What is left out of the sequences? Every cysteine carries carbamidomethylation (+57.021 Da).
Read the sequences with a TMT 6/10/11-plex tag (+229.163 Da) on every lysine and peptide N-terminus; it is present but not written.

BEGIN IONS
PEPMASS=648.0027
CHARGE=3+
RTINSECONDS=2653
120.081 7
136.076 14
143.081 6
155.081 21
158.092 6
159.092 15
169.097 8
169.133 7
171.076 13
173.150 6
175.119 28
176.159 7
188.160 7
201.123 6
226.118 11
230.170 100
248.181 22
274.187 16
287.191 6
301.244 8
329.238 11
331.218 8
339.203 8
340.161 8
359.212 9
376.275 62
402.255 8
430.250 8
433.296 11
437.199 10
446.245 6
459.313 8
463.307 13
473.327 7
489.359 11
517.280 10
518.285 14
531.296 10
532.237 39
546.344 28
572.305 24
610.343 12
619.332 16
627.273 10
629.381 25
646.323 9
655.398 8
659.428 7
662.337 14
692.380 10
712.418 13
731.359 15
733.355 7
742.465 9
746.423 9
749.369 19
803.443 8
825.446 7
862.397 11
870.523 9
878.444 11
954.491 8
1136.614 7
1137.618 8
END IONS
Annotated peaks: 376.275 y1 | 610.343 y3 | 430.250 b2 | 531.296 b3 | 662.337 b4 | 749.369 b5 | 459.313 y2-CH4SO | 546.344 y3-CH4SO | 659.428 y4-CH4SO | 731.359 b5-H2O | 402.255 a2 | 230.170 cleaved tag
Top candidate: AETMSINDQLSM(ox)K, probability 90%
Elemental formula: C75[13C]8H142N18[15N]2O28S2 | Explained intensity: 33% | Cleavages seen: 6 of 12 | From protein: Paramyosin (A0A286QYA2) | Protein positions: 785-797 | Order taken from the database: A1-E2, I6-L10, S11-M12

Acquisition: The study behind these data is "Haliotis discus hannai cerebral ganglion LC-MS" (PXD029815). The analysed material came from Haliotis discus hannai. The study asks why abalone movement behaviour differs between day and night. Cerebral ganglia of Haliotis discus hannai were collected at midnight (group D) and noon (group L) and compared by TMT quantitative proteomics; the labelled peptide mix was fractionated into 10 fractions, each run once. Recorded for this sample: run type: fraction series; material: cerebral ganglion; time of day: 00:00 (group D) and 12:00 (group L) mixed in TMT set. Peptides were produced with trypsin as the protease. The instrument was LTQ FT, and the fragmentation method was HCD.